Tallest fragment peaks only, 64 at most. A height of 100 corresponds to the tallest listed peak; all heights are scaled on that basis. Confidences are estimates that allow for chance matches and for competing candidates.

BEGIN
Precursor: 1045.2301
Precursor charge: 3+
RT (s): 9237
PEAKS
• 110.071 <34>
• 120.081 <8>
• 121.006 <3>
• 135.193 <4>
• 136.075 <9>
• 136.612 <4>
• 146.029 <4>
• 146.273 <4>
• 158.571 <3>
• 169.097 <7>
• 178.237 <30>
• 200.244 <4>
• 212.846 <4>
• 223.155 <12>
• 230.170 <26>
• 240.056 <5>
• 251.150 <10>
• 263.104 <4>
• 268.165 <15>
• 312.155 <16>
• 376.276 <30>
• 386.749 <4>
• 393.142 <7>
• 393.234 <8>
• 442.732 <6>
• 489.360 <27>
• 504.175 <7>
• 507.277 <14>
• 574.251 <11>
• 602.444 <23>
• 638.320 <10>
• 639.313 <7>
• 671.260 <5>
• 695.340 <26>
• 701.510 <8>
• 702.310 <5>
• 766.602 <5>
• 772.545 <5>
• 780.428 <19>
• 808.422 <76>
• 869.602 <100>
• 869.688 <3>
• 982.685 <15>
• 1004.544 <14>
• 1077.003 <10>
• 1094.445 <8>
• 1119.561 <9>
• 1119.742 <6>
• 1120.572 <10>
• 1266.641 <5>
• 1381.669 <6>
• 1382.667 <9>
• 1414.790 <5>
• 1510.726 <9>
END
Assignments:
ion	m/z
imm H	110.07
imm F	120.08
imm Y	136.08
internal PA	169.10
internal LH-CO	223.16
intact tag	230.17
internal LH	251.15
internal DF	263.10
internal GLP	268.17
internal PVD	312.16
y1	376.28
internal YND	393.14
b1	393.23
y2	489.36
b2	507.28
internal PVDFD	574.25
y3	602.44
b3	638.32
b4	695.34
y4	701.51
internal PVDFDQ	702.31
y5	772.55
a5	780.43
b5	808.42
y6	869.60
y7	982.69
b7	1004.54
b8	1119.56
y8	1119.74
b8 iso1	1120.57
b9	1266.64
b10	1381.67
b10 iso1	1382.67
Best match: (tmt)-YNMGLPVDFDQYNDLHLPAVILK(tmt)
Match confidence: secure, 99%
Mods: a TMT 6/10/11-plex tag on the N-terminus and a TMT 6/10/11-plex tag on K23 | Calculated monoisotopic mass: 3132.6724 Da | Precursor error: -1.2 ppm | Intensity explained: 81% | Backbone bonds with an ion: 17 of 22 | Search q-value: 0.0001 | Observed mass: 3132.668 Da

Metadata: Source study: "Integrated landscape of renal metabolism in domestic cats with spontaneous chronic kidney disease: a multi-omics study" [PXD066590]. Organism of origin: Felis catus. Sample conditions: material: kidney medulla. Peptides were produced with trypsin as the protease. Instrument: Orbitrap Fusion Lumos.